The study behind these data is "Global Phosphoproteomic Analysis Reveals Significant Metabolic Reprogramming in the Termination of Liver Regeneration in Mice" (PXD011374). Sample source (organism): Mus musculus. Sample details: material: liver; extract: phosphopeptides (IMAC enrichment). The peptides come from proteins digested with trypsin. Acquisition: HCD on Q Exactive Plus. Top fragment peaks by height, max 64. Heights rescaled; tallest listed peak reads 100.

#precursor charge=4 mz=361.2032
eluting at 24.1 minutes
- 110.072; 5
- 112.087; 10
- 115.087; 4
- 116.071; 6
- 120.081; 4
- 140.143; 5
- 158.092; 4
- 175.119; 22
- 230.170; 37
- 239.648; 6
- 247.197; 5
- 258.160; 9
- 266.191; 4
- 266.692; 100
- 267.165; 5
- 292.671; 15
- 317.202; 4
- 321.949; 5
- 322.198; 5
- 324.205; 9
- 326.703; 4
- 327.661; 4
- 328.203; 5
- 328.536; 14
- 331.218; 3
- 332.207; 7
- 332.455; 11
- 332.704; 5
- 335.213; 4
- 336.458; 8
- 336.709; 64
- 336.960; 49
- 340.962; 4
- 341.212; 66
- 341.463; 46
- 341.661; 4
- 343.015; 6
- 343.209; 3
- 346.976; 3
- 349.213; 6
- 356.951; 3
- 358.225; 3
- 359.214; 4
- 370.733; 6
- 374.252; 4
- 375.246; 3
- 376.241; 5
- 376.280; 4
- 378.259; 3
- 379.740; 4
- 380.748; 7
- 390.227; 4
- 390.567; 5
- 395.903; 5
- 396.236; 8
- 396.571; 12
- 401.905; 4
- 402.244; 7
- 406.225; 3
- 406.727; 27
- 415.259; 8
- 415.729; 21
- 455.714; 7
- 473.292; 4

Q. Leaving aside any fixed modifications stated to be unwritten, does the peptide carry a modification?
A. Yes. To be listed: a TMT 6/10/11-plex tag on the N-terminus, phosphorylation on S3 and a TMT 6/10/11-plex tag on K6.

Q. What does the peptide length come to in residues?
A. 7 residues long.

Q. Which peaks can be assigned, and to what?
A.
y1 +R 175.119
y2^2 +K(tmt) 266.692
y3^2 +D 324.205
y4^2 +L 380.748
b1 +(tmt)-E 359.214
b2^2 +R 258.160
b3^2 +S(ph) 341.661
b5^2 +LD 455.714
y1-NH3 158.092
y5-H3PO4^2 415.259
b3-H3PO4^2 292.671
b4-H3PO4^2 349.213
b5-H3PO4^2 406.727
a1 331.218
precursor-H3PO4^4 336.709
precursor-NH3^4 356.951
Imm-R-NH3 112.087
intact tag 230.170
precursor-H3PO4^4 iso1 336.960

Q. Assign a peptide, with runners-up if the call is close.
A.
1. (tmt)-ERS(ph)LDK(tmt)R (prob. 0.99)

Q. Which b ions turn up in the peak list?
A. b1, b2, b3 and b5.

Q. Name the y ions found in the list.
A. y1, y2, y3 and y4.